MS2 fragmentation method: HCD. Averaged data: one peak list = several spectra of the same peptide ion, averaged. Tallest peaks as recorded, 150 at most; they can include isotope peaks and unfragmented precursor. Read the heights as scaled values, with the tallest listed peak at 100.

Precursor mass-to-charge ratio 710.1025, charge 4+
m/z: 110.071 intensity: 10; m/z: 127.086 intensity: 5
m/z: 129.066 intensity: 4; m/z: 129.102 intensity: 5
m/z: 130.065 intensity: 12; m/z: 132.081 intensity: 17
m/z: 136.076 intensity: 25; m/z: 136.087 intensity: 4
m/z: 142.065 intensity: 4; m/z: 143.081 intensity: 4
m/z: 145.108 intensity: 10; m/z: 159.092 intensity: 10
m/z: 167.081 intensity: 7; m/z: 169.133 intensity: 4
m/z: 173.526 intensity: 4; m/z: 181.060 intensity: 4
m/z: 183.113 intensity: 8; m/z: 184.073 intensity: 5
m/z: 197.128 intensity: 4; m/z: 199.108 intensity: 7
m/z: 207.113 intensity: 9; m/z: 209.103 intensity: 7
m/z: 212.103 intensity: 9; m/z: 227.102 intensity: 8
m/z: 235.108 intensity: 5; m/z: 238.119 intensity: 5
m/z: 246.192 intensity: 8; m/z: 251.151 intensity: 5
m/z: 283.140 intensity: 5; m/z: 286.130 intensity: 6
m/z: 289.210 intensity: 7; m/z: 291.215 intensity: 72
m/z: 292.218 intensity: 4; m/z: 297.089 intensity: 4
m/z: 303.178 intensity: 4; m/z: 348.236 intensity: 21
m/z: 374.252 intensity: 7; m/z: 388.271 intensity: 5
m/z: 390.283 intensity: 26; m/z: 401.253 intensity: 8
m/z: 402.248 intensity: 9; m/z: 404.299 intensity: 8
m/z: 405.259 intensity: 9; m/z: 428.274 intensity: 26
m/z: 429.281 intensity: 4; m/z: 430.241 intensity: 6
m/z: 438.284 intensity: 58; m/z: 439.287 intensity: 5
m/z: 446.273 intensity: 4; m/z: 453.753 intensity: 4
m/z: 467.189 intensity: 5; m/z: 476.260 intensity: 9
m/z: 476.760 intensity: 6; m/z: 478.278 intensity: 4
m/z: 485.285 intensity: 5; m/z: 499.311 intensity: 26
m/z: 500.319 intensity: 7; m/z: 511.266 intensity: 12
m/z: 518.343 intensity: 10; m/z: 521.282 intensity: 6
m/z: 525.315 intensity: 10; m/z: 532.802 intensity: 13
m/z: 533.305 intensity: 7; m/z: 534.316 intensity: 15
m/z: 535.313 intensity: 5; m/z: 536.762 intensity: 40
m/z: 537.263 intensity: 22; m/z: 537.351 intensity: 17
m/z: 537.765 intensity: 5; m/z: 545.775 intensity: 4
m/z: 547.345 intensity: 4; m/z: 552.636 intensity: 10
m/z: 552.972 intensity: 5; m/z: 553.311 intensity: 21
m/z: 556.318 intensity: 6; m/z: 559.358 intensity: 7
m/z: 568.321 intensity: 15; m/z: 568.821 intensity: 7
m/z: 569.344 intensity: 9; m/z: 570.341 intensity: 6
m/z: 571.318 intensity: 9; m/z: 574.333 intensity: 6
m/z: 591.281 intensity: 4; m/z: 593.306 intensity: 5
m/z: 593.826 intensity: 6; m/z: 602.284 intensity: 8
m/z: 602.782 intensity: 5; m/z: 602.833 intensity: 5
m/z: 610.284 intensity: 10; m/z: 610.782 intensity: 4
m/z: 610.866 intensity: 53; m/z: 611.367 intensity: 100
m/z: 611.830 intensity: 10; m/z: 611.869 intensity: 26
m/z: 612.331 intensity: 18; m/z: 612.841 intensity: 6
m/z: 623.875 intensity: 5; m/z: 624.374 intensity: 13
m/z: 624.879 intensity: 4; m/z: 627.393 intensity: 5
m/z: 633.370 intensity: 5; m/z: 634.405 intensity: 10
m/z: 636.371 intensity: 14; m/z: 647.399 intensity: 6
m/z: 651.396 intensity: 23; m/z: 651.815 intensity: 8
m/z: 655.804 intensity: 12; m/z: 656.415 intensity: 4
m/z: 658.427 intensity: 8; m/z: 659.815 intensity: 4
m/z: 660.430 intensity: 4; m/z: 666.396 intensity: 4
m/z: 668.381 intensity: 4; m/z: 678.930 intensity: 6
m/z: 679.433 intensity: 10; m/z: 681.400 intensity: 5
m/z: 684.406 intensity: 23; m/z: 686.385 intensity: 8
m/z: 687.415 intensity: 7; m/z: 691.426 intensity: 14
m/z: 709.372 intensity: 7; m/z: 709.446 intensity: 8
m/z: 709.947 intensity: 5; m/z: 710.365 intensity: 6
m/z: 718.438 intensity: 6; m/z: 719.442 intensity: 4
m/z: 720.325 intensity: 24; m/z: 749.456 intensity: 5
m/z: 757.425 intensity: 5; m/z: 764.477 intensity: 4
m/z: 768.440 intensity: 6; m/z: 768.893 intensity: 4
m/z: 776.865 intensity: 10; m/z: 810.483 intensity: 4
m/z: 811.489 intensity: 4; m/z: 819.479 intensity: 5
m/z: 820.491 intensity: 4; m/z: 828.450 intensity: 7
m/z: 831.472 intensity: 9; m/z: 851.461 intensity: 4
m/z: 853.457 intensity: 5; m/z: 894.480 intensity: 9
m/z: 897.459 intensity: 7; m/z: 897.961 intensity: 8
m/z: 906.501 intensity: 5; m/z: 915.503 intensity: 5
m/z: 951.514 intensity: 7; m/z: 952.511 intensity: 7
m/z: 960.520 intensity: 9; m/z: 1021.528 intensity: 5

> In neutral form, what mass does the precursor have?
The neutral mass is 2836.381 Da, from (m/z − 1.00728) × 4.

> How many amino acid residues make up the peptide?
Peptide length = 21 residues.

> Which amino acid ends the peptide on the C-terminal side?
Residue: lysine (K).

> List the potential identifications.
[iTRAQ4plex]-YNVHGIEDM[Oxidation]VYQLYTC[Carbamidomethyl]GPVFK[iTRAQ4plex]
Posterior probability: 99%
Not ruled out: none

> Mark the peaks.
110.07 = immonium H | 136.08 = immonium Y | 145.11 = whole tag | 291.22 = y1 | 292.22 = y1 13C | 438.28 = y2 | 439.29 = y2 13C | 521.28 = b3 | 536.76 = b8(2+) | 537.26 = b8(2+) 13C | 537.35 = y3 | 537.77 = b8(2+) 13C2 | 610.28 = b9(2+) | 610.78 = b9(2+) 13C | 634.41 = y4 | 659.82 = b10(2+) | 691.43 = y5 | 828.45 = b6 | 851.46 = y6 | 952.51 = y7

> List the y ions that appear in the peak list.
y1, y2, y3, y4, y5, y6 and y7.